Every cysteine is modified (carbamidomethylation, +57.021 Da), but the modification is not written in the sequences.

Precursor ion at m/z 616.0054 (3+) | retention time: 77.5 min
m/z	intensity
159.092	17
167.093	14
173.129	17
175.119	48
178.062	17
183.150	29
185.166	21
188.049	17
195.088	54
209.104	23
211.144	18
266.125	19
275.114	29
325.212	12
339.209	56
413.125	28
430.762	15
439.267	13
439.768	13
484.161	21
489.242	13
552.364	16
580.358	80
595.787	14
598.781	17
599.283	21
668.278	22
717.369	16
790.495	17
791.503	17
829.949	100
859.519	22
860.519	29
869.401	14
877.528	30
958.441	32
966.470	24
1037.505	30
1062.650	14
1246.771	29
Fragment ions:
580.358	b6+
339.209	b7++ +P
790.495	b8+ +L
877.528	b9+ +S
439.267	b9++
859.519	b9-H2O+
552.364	a6+
413.125	internal HCD
484.161	internal AHCD
439.768	b9++ M+1
791.503	b8+ M+1
Peptide call: VVRGPAPLSLALAHCDVA
Posterior probability: 60%
Observed mass: 1844.994 Da

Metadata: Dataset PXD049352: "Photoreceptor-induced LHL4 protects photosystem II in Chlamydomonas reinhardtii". Species of origin: Chlamydomonas reinhardtii. Mildly lysed cells crosslinked with DMTMM, thylakoids purified and separated by BN-PAGE; LHL4 bands excised, re-crosslinked, in-gel digested; 180 min LC gradient, Orbitrap Exploris 480, stepped HCD, charge 3-8. Cleaved with trypsin. Data acquired on Orbitrap Exploris 480.